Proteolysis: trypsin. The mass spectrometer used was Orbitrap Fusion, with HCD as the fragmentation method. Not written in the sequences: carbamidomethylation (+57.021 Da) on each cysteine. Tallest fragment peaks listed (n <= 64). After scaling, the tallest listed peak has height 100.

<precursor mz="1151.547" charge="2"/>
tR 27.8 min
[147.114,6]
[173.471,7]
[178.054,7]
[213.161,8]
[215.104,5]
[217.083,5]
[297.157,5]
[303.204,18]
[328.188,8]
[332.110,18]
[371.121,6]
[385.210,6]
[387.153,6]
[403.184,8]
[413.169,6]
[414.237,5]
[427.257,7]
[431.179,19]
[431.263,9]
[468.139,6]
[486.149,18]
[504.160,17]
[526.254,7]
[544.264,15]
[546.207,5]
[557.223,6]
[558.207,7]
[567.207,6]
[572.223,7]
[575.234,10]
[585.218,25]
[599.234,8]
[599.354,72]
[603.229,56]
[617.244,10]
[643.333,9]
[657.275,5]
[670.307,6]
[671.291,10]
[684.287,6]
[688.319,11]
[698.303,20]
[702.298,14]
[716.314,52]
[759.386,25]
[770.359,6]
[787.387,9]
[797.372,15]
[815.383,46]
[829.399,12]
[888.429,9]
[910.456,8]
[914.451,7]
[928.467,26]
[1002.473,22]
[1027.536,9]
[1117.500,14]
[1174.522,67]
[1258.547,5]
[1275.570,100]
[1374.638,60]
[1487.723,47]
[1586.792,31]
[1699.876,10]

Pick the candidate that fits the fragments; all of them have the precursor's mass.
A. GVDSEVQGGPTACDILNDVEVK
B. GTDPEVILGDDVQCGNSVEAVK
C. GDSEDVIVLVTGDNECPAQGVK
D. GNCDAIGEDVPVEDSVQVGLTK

The answer is C, GDSEDVIVLVTGDNECPAQGVK. Matched fragment ions of the b and y series: 2 for A, 1 for B, 20 for C and 1 for D.

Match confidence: 99%
Matched peaks: 147.114 (y1) | 303.204 (y3) | 431.263 (y4) | 599.354 (y6) | 759.386 (y7) | 888.429 (y8) | 1002.473 (y9) | 1117.500 (y10) | 1174.522 (y11) | 1275.570 (y12) | 1374.638 (y13) | 1487.723 (y14) | 1586.792 (y15) | 1699.876 (y16) | 504.160 (b5) | 603.229 (b6) | 716.314 (b7) | 815.383 (b8) | 928.467 (b9) | 1027.536 (b10) | 414.237 (y4-NH3) | 1258.547 (y12-NH3) | 371.121 (b4-H2O) | 486.149 (b5-H2O) | 585.218 (b6-H2O) | 698.303 (b7-H2O) | 797.372 (b8-H2O) | 910.456 (b9-H2O) | 575.234 (a6) | 688.319 (a7) | 787.387 (a8) | 213.161 (VI internal) | 215.104 (DV internal) | 217.083 (SE internal) | 297.157 (PAQ internal) | 328.188 (DVI internal) | 332.110 (DSE internal) | 427.257 (DVIV internal) | 431.179 (SEDV internal)